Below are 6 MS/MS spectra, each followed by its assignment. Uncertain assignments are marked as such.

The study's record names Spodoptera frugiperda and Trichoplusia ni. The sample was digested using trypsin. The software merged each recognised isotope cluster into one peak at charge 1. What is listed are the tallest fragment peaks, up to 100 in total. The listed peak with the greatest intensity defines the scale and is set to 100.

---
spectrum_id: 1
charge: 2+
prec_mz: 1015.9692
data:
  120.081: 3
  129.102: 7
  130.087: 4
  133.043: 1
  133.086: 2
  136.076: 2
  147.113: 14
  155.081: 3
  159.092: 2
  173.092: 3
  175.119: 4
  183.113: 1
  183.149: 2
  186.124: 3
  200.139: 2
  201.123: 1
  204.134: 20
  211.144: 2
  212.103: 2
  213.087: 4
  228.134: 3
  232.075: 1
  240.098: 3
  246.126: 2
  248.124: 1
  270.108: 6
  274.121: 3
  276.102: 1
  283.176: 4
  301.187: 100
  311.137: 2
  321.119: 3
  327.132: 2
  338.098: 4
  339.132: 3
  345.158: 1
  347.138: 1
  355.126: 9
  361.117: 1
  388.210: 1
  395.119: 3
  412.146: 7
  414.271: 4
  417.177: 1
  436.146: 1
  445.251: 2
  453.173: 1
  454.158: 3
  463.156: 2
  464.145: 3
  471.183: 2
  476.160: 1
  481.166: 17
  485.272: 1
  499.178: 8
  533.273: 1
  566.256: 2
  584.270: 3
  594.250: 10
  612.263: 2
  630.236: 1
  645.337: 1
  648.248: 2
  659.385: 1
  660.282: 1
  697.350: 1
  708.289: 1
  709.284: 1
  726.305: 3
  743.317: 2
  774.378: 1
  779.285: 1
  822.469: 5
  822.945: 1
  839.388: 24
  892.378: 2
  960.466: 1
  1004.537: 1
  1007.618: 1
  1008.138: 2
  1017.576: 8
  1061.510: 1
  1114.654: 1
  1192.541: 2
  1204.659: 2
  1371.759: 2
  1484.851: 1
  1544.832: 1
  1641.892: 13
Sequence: [Formyl]-NPDGSLNLMTWEC[Carbamidomethyl]AIPGK
Confidence in the match: highly likely
Molecular formula: C87H135N23O29S2
Monoisotopic mass: 2029.9237 Da
Precursor mass error: +0.0 ppm
Marked peaks: 301.19 (y3); 839.39 (b8); 204.13 (y2); 481.17 (b5-18); 147.11 (y1); 594.25 (b6-18); 355.13 (b3); 499.18 (b5); 129.10 (y1-18); 412.15 (b4); 270.11 (int. PDG); 414.27 (y4); 283.18 (y3-18); 130.09 (y1-17); 338.10 (b3-17); 213.09 (int. PD); 240.10 (b2); 186.12 (y2-18); 228.13 (int. LN); 155.08 (int. PG); 726.31 (b7); 584.27 (a6); 395.12 (b4-17); 612.26 (b6); 212.10 (a2); 1192.54 (y10); 471.18 (a5); 211.14 (int. IP); 200.14 (int. LN-28); 183.15 (int. IP-28); 327.13 (a3); 159.09 (immonium W); 361.12 (int. EC[Carbamidomethyl]A); 709.28 (b7-17); 133.04 (immonium C(cam)); 232.08 (int. C[Carbamidomethyl]A); 417.18 (int. TWE); 345.16 (int. C[Carbamidomethyl]AI); 645.34 (y6); 960.47 (y8); 201.12 (int. SL); 476.16 (int. WEC[Carbamidomethyl]); 1061.51 (y9); 708.29 (b7-18); 774.38 (y7); 183.11 (int. SL-18)

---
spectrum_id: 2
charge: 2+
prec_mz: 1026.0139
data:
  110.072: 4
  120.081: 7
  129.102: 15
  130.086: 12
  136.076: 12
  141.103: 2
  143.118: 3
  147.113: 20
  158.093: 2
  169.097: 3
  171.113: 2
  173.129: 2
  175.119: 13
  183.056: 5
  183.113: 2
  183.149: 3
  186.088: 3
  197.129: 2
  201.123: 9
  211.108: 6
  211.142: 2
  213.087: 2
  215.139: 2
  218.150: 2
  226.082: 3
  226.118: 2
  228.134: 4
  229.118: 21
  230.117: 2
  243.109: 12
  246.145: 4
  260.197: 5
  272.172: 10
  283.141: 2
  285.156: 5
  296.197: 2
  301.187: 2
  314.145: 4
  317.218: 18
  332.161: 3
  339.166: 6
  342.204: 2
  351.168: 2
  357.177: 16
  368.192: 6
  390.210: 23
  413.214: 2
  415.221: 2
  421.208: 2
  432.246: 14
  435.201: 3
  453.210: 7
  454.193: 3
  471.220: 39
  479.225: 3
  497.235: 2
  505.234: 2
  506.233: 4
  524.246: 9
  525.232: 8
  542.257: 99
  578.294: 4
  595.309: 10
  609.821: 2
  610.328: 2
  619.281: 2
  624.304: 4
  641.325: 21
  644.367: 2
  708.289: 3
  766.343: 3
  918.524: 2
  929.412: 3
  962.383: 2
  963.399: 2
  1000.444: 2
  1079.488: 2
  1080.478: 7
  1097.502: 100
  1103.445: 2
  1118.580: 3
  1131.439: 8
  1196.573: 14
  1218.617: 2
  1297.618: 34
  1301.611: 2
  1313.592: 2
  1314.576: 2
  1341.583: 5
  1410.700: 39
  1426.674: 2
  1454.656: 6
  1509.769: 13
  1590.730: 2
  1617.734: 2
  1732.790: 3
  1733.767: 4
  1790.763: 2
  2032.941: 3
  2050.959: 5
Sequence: [Formyl]-TVQNAVITVPAYFNDSQR
Confidence in the match: highly likely
Molecular formula: C90H139N25O30
Monoisotopic mass: 2050.0120 Da
Precursor mass error: +0.6 ppm
Marked peaks: 1097.50 (y9); 542.26 (b5); 1410.70 (y12); 471.22 (b4); 1297.62 (y11); 390.21 (y3); 641.33 (b6); 229.12 (b2); 357.18 (b3); 1196.57 (y10); 1509.77 (y13); 175.12 (y1); 243.11 (int. QN); 136.08 (immonium Y); 524.25 (b5-18); 201.12 (a2); 525.23 (b5-17); 1080.48 (y9-17); 453.21 (b4-18); 120.08 (immonium F); 339.17 (b3-18); 211.11 (b2-18); 285.16 (int. NAV); 314.15 (int. QNA); 624.30 (b6-17); 228.13 (int. VQ); 143.12 (int. AV-28); 169.10 (int. PA); 766.34 (y6); 929.41 (y7); 454.19 (b4-17); 332.16 (int. PAY); 186.09 (int. NA); 171.11 (int. AV); 505.23 (y4); 619.28 (y5); 215.14 (int. IT); 413.21 (int. VQNA); 158.09 (y1-17); 1000.44 (y8); 141.10 (int. PA-28); 197.13 (int. VP); 1079.49 (y9-18)

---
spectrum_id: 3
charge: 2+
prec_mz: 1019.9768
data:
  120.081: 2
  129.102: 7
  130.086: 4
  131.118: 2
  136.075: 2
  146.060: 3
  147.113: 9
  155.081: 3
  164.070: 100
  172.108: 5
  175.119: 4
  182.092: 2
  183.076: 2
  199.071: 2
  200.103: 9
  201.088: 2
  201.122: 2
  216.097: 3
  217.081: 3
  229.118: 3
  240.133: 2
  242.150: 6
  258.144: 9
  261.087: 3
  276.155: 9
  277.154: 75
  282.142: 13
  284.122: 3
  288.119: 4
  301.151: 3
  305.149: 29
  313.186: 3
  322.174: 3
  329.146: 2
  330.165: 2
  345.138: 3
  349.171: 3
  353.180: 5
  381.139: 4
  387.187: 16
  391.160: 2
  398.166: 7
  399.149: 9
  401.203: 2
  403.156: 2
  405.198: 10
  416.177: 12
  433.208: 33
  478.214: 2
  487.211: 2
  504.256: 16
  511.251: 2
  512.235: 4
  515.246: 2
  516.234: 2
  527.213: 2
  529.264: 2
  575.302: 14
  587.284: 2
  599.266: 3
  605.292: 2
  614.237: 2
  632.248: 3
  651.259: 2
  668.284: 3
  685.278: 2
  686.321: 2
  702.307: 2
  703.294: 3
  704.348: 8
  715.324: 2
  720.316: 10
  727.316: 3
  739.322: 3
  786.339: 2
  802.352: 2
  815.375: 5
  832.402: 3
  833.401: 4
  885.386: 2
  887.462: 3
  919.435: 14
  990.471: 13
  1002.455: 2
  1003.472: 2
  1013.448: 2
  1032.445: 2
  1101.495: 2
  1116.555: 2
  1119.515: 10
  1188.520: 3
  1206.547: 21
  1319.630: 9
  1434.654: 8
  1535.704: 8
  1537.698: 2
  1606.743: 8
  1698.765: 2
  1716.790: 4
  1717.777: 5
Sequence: [Formyl]-YIQATDLSEASQEAVEEK
Confidence in the match: about even
Marked peaks: 164.07 (a1); 277.15 (a2); 433.21 (b3); 305.15 (b2); 1206.55 (y11); 387.19 (y3-18); 575.30 (y5); 919.44 (y8); 990.47 (y9); 416.18 (b3-17); 720.32 (b6); 405.20 (y3); 1119.52 (y10); 1319.63 (y12); 200.10 (int. QA); 258.14 (y2-18); 147.11 (y1); 276.16 (y2); 1434.65 (y13); 704.35 (y6); 1606.74 (y15); 129.10 (y1-18); 242.15 (int. IQ); 172.11 (int. QA-28); 815.38 (y7-17); 1717.78 (y16-17); 833.40 (b7); 130.09 (y1-17); 288.12 (int. ATD); 1716.79 (y16-18); 217.08 (int. TD); 301.15 (int. QAT); 229.12 (int. DL); 703.29 (b6-17); 345.14 (int. SQE); 216.10 (int. SQ); 832.40 (y7); 313.19 (int. IQA); 587.28 (b5-18); 605.29 (b5); 183.08 (int. EA-18); 1101.50 (y10-18); 329.15 (int. QEA); 401.20 (int. ATDL); 1032.45 (b9-17); 702.31 (b6-18); 201.12 (int. LS); 199.07 (int. TD-18); 330.17 (int. TDL); 136.08 (immonium Y); 201.09 (int. EA)

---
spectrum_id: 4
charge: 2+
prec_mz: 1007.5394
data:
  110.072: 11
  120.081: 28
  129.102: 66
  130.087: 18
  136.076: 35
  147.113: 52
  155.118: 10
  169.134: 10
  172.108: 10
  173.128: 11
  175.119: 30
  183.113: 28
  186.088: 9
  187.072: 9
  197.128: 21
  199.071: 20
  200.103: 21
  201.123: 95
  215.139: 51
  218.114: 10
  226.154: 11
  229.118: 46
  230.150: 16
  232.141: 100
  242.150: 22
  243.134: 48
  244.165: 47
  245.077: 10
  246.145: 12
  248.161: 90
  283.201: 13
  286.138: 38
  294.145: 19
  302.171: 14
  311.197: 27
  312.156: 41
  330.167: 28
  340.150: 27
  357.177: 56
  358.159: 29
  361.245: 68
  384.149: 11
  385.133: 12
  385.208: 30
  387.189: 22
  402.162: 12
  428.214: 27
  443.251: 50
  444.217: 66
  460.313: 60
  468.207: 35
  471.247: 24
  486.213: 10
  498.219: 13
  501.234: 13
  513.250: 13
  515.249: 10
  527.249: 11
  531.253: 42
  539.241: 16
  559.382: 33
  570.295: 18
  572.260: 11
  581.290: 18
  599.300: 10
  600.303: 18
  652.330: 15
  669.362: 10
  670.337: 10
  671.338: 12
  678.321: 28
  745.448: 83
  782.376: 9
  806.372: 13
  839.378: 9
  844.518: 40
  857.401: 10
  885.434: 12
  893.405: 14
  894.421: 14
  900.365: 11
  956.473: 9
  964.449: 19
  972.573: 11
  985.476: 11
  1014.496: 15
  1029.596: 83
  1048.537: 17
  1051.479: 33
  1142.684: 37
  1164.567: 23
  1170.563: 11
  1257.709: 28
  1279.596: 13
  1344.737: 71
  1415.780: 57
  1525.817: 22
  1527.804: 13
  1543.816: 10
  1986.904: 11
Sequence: LEN[Deamidated]LQASDLGQVGEVVITK
Confidence in the match: highly likely
Molecular formula: C87H148N22O32
Monoisotopic mass: 2013.0630 Da
Precursor mass error: +0.6 ppm
Marked peaks: 248.16 (y2); 745.45 (y7); 1029.60 (y10); 1344.74 (y13); 361.25 (y3); 129.10 (y1-18); 460.31 (y4); 1415.78 (y14); 357.18 (int. N[Deamidated]LQ); 147.11 (y1); 215.14 (a2); 443.25 (a4); 243.13 (b2); 844.52 (y8); 286.14 (int. DLG); 1142.68 (y11); 559.38 (y5); 385.21 (int. VGEV); 358.16 (b3); 1257.71 (y12); 330.17 (a3); 428.21 (int. N[Deamidated]LQA); 340.15 (b3-18); 471.25 (b4); 387.19 (int. ASDL); 1525.82 (y15-18); 130.09 (y1-17); 581.29 (b5-18); 230.15 (y2-18); 652.33 (b6-18); 402.16 (int. QASD); 972.57 (y9); 985.48 (b9); 1170.56 (b11); 670.34 (b6); 1543.82 (y15); 599.30 (b5)

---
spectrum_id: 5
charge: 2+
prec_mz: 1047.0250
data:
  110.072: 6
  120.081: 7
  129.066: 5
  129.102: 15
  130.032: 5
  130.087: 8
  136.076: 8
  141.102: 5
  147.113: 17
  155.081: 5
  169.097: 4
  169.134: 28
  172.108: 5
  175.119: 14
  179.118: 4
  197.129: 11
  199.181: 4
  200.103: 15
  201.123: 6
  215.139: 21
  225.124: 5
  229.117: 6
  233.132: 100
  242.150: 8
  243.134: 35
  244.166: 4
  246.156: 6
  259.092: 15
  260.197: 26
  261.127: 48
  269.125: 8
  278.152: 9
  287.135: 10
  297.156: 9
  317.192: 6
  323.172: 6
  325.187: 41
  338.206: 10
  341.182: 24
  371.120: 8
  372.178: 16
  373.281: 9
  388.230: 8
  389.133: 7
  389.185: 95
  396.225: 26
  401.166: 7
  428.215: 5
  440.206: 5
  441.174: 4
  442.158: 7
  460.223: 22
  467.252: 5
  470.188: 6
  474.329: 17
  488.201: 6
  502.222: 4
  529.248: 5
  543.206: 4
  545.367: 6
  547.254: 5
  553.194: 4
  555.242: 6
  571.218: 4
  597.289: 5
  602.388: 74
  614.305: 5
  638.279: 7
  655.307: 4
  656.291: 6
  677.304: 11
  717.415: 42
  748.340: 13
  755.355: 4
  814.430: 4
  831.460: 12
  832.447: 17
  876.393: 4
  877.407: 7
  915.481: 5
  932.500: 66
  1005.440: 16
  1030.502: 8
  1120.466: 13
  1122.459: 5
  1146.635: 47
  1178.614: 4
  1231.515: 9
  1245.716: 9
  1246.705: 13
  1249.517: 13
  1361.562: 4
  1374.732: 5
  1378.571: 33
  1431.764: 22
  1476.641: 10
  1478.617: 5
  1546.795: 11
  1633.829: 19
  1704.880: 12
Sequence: M[Oxidation]IQASN[Deamidated]GEVTITNDGATILK
Confidence in the match: almost certain
Molecular formula: C87H149N23O34S
Monoisotopic mass: 2092.0358 Da
Precursor mass error: -0.2 ppm
Marked peaks: 233.13 (a2); 389.19 (b3); 602.39 (y6); 932.50 (y9); 261.13 (b2); 1146.64 (y11); 717.42 (y7); 325.19 (b3-64); 260.20 (y2); 396.23 (b4-64); 1431.76 (y14); 460.22 (b4); 215.14 (int. TI); 1633.83 (y16); 474.33 (y4); 147.11 (y1); 129.10 (y1-18); 200.10 (int. QA); 1704.88 (y17); 831.46 (y8); 1546.80 (y15); 197.13 (b2-64); 287.14 (int. QAS); 373.28 (y3); 1245.72 (y12); 269.13 (int. QAS-18); 130.09 (y1-17); 242.15 (int. IQ); 401.17 (int. N[Deamidated]GEV); 389.13 (int. SN[Deamidated]GE); 201.12 (int. VT); 229.12 (int. EV); 545.37 (y5); 529.25 (b5-18); 172.11 (int. QA-28); 547.25 (b5); 129.07 (int. GA); 915.48 (y9-17); 655.31 (b7-64); 814.43 (y8-17)

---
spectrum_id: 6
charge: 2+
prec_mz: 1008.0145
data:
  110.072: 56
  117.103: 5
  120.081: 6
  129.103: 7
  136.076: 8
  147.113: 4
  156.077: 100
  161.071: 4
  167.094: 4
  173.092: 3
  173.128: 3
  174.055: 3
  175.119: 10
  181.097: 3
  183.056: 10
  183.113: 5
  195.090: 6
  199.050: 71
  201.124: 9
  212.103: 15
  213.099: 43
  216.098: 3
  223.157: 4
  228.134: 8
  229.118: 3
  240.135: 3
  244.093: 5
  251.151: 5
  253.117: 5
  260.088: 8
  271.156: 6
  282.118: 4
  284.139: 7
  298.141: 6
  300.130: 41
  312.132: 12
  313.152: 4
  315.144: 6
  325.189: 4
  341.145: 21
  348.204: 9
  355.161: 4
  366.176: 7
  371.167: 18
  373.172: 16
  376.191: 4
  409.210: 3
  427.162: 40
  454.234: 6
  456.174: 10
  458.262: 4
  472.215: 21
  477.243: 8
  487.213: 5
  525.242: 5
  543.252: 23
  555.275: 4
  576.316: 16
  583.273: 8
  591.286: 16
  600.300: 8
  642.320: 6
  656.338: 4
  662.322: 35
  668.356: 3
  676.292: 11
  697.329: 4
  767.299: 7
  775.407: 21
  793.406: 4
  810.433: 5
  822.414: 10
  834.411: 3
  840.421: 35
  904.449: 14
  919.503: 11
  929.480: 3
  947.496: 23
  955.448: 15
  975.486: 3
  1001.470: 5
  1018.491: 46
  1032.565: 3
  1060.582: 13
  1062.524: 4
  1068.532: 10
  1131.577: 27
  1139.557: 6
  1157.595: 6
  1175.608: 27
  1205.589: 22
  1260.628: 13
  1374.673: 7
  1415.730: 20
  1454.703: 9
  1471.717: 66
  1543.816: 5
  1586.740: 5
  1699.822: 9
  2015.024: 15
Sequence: LSGDLNPLHIDPTVATASGH
Confidence in the match: almost certain
Molecular formula: C87H139N25O30
Monoisotopic mass: 2014.0120 Da
Precursor mass error: +1.2 ppm
Marked peaks: 156.08 (y1); 110.07 (immonium H); 213.10 (y2); 300.13 (y3); 840.42 (y9); 1175.61 (b11); 543.25 (y6); 947.50 (b9); 1205.59 (y12); 472.22 (y5); 1415.73 (y14); 371.17 (y4); 373.17 (b4); 576.32 (int. PLHID); 212.10 (int. NP); 2015.02 (precursor); 955.45 (y10); 1060.58 (b10); 919.50 (a9); 822.41 (y9-18); 1068.53 (y11); 201.12 (b2); 348.20 (int. PLH); 600.30 (b6); 583.27 (b6-17); 260.09 (int. SGD); 228.13 (int. LN); 366.18 (int. HID); 642.32 (y7); 1157.60 (b11-18); 810.43 (b8); 183.11 (b2-18); 1543.82 (b15); 525.24 (y6-18); 251.15 (int. LH); 282.12 (y3-18); 223.16 (int. LH-28); 325.19 (int. LNP); 355.16 (b4-18); 793.41 (b8-17); 173.13 (a2); 240.14 (b3-18); 229.12 (int. DL); 216.10 (int. ASG); 929.48 (b9-18); 173.09 (int. AT)